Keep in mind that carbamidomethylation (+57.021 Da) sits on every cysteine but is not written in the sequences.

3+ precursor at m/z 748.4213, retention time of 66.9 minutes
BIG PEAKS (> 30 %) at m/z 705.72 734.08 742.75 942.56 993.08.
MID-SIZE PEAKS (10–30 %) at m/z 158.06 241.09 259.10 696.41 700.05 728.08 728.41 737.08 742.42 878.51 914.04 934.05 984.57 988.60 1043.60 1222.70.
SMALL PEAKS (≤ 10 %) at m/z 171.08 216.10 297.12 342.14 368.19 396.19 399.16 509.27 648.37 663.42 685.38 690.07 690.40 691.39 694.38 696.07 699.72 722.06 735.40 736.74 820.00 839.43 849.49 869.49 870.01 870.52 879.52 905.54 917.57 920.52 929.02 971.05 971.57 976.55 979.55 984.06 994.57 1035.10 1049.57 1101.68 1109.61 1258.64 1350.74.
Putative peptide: (+43.01)-NTTGSTIAEIRRLRIEIEK (confidence 90%)
Elemental formula: C94H167N31O32 | Matched intensity: 44% | From protein: MYND-type zinc finger-containing chromatin reader ZMYND8 (ZMYND8, Q9ULU4) | Protein positions: 951-969 | Species: Homo sapiens | Precursor neutral mass: 2242.242 Da | Order not fixed by the main ion series: I7-E9, I10-K19
Annotation:
b1 158.06
b2-18 241.09
b2 259.10
b3-18 342.14
b4-18 399.16
y10^2 663.42
y18^3 696.07
prec-18^3 742.42
prec-17^3 742.75
y13^2 820.00
y14^2 870.52
y15^2 914.04
y16-17^2 934.05
y16^2 942.56
y17^2 993.08
y18^2 1043.60

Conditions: The sample analysed here came from Homo sapiens. Recorded for this sample: strain: U2OS; treatment: hydroxyurea; time: 24 h; extract: His10-SUMO-2 conjugate purification (denaturing). For digestion, trypsin was used. Fragmentation: HCD.